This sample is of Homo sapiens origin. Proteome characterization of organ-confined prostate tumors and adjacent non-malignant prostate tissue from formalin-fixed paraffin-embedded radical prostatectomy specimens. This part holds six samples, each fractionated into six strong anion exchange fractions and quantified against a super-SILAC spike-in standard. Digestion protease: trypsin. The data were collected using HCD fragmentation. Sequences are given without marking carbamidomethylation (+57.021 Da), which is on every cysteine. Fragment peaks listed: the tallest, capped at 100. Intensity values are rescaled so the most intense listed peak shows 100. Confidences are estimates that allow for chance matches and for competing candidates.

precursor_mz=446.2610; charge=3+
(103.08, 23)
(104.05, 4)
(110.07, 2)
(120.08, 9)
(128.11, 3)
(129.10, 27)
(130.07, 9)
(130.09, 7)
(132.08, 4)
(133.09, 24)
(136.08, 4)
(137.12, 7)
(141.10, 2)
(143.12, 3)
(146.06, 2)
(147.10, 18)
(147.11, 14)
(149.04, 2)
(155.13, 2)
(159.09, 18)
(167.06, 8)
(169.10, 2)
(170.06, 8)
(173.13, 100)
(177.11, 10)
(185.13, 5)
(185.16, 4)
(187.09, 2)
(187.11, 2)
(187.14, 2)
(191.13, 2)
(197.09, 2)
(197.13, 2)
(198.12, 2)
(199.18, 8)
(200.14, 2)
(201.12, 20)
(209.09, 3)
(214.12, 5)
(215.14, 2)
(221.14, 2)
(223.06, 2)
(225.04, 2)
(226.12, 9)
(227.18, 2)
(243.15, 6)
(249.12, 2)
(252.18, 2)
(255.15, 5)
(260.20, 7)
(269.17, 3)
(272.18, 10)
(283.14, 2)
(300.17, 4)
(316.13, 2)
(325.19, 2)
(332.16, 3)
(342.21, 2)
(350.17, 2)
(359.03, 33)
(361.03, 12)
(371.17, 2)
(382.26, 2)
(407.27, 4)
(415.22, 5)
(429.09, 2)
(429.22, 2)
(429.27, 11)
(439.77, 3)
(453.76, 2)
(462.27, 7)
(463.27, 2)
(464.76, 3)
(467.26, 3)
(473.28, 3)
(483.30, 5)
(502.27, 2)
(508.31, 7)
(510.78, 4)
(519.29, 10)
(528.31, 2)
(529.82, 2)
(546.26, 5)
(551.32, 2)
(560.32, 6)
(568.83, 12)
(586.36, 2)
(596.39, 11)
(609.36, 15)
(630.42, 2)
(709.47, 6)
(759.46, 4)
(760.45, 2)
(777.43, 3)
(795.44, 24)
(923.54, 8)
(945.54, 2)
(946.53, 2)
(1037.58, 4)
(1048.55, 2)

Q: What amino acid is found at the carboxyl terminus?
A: Lysine, i.e. K.

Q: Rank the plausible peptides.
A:
  SLVNKWTTFLK 0.99

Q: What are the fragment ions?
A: 147.11: y1; 260.20: y2; 407.27: y3; 508.31: y4; 609.36: y5; 795.44: y6; 923.54: y7; 462.27: y7^2+; 1037.58: y8; 519.29: y8^2+; 568.83: y9^2+; 201.12: b2; 129.10: y1-H2O; 130.09: y1-NH3; 777.43: y6-H2O; 453.76: y7-NH3^2+; 510.78: y8-NH3^2+; 560.32: y9-NH3^2+; 173.13: a2; 214.12: internal VN; 243.15: internal NK; 249.12: internal TF; 332.16: internal TTF-H2O; 342.21: internal VNK; 350.17: internal TTF; 120.08: imm(F); 159.09: imm(W)

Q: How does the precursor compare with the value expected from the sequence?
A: Calculated m/z 446.2590 implies an error of +4.6 ppm.

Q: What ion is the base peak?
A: Assignment for m/z 173.13: a2, i.e. the first 2 residues (SL), charge 1+, minus CO.